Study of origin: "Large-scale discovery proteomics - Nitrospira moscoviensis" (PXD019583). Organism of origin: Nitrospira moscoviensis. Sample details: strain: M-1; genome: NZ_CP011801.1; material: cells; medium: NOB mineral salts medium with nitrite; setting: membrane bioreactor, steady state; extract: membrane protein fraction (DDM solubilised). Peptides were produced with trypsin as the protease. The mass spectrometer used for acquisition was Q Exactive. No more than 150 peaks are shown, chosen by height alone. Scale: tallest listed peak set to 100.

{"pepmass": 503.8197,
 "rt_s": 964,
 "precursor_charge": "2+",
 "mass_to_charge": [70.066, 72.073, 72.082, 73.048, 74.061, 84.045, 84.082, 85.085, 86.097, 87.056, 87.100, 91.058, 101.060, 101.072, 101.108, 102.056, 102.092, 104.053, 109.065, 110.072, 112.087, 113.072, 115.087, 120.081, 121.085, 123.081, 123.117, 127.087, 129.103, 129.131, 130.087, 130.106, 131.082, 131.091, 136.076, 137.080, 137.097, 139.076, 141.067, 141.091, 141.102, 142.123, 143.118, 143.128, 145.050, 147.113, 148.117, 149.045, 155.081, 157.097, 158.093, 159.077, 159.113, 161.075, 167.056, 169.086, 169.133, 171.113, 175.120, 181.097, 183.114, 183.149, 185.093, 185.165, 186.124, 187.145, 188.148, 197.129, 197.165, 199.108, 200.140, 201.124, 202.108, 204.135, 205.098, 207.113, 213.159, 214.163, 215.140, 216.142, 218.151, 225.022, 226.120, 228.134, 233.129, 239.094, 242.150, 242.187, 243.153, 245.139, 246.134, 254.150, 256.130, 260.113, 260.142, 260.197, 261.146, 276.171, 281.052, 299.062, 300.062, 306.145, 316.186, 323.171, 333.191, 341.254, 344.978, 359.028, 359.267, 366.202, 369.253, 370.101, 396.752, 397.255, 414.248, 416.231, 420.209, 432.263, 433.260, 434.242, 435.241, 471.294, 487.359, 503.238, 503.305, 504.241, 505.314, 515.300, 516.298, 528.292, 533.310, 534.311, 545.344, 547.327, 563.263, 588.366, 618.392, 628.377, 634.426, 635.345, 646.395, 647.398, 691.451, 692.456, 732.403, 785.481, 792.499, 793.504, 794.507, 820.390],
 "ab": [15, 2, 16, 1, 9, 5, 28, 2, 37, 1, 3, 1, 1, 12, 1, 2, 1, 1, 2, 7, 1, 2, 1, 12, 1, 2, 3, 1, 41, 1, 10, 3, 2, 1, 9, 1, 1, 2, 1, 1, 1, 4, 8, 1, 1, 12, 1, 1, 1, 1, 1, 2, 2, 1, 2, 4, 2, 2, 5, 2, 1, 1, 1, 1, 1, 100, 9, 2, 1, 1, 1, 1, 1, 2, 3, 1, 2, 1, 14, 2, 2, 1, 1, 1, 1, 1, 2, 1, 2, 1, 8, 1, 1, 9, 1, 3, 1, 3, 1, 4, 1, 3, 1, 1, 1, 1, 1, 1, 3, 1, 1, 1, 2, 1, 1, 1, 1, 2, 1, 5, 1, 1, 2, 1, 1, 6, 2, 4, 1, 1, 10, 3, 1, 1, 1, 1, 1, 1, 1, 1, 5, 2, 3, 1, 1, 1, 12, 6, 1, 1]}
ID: TITGFKVLK
Confidence in the match: 99%
Modifications: none
Elemental formula: C48H83N11O12
Calculated monoisotopic mass: 1005.6223 Da
Precursor mass error: +2.6 ppm
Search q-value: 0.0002
From protein: Uncharacterized protein (NITMOv2_4476, A0A0K2GIT2)
Taxon: Nitrospira moscoviensis
Observed mass: 1005.625 Da
Labelled peaks:
a2: 187.145
y1-H2O: 129.103
Imm-L/I: 86.097
Imm-K-NH3: 84.082
Imm-V: 72.082
b2: 215.140
Imm-F: 120.081
y7: 792.499
y1: 147.113
y1-NH3: 130.087
a1: 74.061
a2 isotope: 188.148
y7 isotope: 793.504
TGFK internal: 434.242
Imm-L/I isotope: 87.100
y6: 691.451
y2: 260.197
y3: 359.267
TGF internal: 306.145
FK internal: 276.171
y1-H2O isotope: 130.106
GF internal: 205.098
y7++: 396.752
GFKV internal: 432.263
TG internal: 159.077
TG-CO internal: 131.082
VL internal: 213.159
y4: 487.359
b2-H2O: 197.129
b2 isotope: 216.142
Imm-K-NH3 isotope: 85.085
GFK internal: 333.191
y5: 634.426
Imm-K: 101.108
VL-CO internal: 185.165
y2-H2O: 242.187
y3-H2O: 341.254
y1-NH3 isotope: 131.091
TGFK internal isotope: 435.241
b3: 316.186
Imm-F isotope: 121.085
TG-H2O internal: 141.067
y7++ isotope: 397.255
y6 isotope: 692.456
y1 isotope: 148.117
y7 2nd isotope: 794.507